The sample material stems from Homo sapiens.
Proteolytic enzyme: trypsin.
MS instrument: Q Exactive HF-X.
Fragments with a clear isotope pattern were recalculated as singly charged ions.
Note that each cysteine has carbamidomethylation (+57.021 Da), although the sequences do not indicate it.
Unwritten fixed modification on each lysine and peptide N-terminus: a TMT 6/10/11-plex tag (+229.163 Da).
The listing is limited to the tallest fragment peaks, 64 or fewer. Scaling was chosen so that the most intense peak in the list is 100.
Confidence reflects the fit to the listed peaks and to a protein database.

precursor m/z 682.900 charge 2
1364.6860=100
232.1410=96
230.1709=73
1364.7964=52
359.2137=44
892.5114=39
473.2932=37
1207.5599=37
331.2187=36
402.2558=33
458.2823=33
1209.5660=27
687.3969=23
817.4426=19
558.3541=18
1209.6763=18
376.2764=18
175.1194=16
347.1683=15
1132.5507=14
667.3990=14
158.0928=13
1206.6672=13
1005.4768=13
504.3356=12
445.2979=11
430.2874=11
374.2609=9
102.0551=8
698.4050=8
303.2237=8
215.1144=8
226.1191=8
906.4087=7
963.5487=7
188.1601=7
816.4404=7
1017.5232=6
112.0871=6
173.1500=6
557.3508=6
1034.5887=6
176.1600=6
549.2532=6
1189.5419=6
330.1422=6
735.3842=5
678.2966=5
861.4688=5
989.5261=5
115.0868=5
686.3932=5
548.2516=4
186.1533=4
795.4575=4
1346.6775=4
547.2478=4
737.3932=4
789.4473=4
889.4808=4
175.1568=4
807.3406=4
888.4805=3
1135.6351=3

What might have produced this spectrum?
TAAPQYQK
Chance of being right: 99%

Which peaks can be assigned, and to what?
y1+	376.2764
y2+	504.3356
y3+	667.3990
y4+	795.4575
y5+	892.5114
y6+	963.5487
y7+	1034.5887
b1+	331.2187
b2+	402.2558
b3+	473.2932
b5+	698.4050
b6+	861.4688
b7+	989.5261
a1+	303.2237
a2+	374.2609
a3+	445.2979
precursor+	1364.7964
intact tag	230.1709

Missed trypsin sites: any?
No, none.

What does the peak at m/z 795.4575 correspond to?
m/z 795.4575, ion y4+, the last 4 residues (QYQK), charge 1+.

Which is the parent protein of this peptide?
N-acetylglucosamine-6-sulfatase (GNS, P15586), residues 239 to 246.